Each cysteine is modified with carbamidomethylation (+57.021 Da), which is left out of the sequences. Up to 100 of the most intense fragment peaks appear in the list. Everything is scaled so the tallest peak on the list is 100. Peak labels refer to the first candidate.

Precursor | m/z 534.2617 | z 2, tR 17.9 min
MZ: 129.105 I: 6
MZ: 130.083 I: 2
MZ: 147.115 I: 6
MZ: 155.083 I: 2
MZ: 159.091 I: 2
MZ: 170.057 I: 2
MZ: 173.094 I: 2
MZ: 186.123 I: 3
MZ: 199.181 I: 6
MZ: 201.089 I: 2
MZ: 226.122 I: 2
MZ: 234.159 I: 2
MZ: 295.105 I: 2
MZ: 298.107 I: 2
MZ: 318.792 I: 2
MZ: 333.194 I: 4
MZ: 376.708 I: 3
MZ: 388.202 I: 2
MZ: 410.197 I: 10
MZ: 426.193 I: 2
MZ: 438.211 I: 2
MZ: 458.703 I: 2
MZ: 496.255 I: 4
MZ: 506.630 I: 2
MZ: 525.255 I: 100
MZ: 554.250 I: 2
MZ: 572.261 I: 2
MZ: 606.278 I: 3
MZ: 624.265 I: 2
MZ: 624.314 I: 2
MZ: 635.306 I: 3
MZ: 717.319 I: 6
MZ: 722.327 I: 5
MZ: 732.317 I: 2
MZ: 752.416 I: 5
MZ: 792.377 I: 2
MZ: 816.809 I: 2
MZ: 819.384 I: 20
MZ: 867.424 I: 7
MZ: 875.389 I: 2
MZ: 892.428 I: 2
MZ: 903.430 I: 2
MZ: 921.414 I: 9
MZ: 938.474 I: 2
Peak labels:
y1	147.115
y2	333.194
y3	496.255
y4	624.314
y5	752.416
y5^2	376.708
y6	867.424
y7	938.474
b2	201.089
b5	572.261
b7	921.414
b3-18	298.107
b4-18	426.193
b5-18	554.250
b6-18	717.319
a2	173.094
prec-18^2	525.255
imm W	159.091
Leading candidate: EADKQYWK 0.99
Chemical formula: C49H70N12O15; Precursor error: +0.5 ppm; Intensity explained: 65%; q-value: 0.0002; Observed mass: 1066.509 Da; Order not fixed by the main ion series: none

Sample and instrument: This one is from Actinidia chinensis. Experimental condition: material: extracellular vesicles from pollen; treatment: germinated pollen; medium: germination medium (10% sucrose, boric acid, calcium nitrate). The proteins had been digested by trypsin. Instrument | TripleTOF 6600.